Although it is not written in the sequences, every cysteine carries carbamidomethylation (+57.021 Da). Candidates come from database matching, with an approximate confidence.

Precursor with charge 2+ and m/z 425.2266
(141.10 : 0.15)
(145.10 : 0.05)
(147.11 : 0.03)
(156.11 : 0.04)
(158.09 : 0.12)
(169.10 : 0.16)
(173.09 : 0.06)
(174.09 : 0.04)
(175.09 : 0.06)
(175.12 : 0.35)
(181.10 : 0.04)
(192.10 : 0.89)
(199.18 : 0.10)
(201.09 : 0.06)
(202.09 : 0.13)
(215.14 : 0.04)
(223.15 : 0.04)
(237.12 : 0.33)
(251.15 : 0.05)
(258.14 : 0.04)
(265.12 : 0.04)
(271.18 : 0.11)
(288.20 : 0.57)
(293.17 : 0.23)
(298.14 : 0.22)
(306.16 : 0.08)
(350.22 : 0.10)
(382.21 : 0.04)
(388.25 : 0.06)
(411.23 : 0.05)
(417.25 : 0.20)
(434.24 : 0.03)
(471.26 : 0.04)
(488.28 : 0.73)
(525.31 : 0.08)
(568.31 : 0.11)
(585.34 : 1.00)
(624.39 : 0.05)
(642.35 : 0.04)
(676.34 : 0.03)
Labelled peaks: 585.34 (y(5)), 488.28 (y(4)), 288.20 (y(2)), 175.12 (y(1)), 237.12 (a(2)), 293.17 (y(5)(2+)), 298.14 (int PAE), 417.25 (y(3)), 169.10 (int PA), 141.10 (int PA-CO), 158.09 (y(1)-NH3), 271.18 (y(2)-NH3), 568.31 (y(5)-NH3), 201.09 (int AE), 173.09 (int AE-CO), 411.23 (int PAEL), 265.12 (b(2)), 471.26 (y(4)-NH3)
Putative IDs:
* YTPAELR, high
Formula: C38H60N10O12; Theoretical neutral mass: 848.4392 Da; Precursor error: -0.7 ppm; Intensity explained: 69%; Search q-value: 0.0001; Protein: Sulfate adenylyltransferase (MET3, A0A175WGJ7); Organism: Madurella mycetomatis; Order not fixed by the main ion series: Y1-T2

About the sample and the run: The sample was obtained from Madurella mycetomatis. Experimental condition: strain: MM55; material: mycelia; treatment: iron limitation; time: 7 days; medium: iron-deplete yeast nitrogen base with glucose and glutamine, pH 6.5; extract: SDS lysate, FASP tryptic digest. Proteins were proteolysed with trypsin. Spectra were acquired by HCD fragmentation; the instrument was Q Exactive.